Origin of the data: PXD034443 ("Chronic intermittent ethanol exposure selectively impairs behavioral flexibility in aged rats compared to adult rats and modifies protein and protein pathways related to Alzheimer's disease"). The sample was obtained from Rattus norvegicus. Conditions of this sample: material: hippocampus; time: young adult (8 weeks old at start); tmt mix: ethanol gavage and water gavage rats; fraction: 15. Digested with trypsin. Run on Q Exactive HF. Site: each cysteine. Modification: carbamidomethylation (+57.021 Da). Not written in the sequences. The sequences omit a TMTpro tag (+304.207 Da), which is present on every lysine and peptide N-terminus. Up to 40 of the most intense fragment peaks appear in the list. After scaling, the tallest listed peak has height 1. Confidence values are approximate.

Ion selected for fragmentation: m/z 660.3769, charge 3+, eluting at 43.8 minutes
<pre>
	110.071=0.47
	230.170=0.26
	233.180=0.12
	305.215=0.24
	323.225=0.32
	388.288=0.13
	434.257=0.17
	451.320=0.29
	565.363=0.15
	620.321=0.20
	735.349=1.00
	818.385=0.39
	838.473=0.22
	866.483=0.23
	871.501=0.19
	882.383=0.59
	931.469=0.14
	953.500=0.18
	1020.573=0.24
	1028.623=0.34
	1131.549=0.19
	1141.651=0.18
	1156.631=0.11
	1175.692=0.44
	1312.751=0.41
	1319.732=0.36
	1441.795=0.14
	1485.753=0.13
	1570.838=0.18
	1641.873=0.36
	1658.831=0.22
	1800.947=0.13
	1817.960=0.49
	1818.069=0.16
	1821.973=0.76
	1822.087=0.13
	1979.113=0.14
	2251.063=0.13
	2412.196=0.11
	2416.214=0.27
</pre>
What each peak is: y1+ at 451.320, y2+ at 565.363, y4+ at 838.473, y5+ at 953.500, b4+ at 1141.651, parent+ at 1979.113, whole tag at 305.215
Candidates:
#1 AKW(diox)DSWNK, probability 40%